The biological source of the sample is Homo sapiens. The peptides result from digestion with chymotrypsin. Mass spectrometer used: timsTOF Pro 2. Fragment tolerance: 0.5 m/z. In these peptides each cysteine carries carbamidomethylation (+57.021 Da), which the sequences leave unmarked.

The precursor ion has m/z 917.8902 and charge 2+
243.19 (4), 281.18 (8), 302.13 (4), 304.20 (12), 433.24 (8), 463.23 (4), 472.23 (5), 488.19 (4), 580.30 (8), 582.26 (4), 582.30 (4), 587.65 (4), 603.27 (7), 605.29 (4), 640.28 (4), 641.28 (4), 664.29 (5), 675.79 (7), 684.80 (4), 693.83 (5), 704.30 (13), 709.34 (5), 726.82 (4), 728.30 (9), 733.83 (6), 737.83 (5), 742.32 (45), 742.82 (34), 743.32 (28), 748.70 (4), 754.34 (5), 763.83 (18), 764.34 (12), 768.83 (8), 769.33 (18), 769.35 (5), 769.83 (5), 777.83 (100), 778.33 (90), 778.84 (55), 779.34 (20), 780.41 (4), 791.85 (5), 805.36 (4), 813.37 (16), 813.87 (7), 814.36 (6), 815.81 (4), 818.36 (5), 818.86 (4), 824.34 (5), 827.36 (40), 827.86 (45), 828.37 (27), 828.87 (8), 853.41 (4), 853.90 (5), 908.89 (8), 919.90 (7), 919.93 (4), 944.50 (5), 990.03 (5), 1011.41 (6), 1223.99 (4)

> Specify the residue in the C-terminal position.
Tyrosine (Y)

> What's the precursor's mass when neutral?
1833.766 Da. Working: subtract the proton mass 1.00728 from the m/z, then multiply by 2.

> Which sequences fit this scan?
GFVEFEDSRDADDAVY [99%]

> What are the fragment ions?
ion	m/z
b14++	777.83
b13++	742.32
b15++	827.36
b3+	304.20
p-H2O++	908.89
b5+	580.30
y2+	281.18
b4+	433.24
y9+	1011.41
b6+	709.34
b7+	824.34
y5+	582.30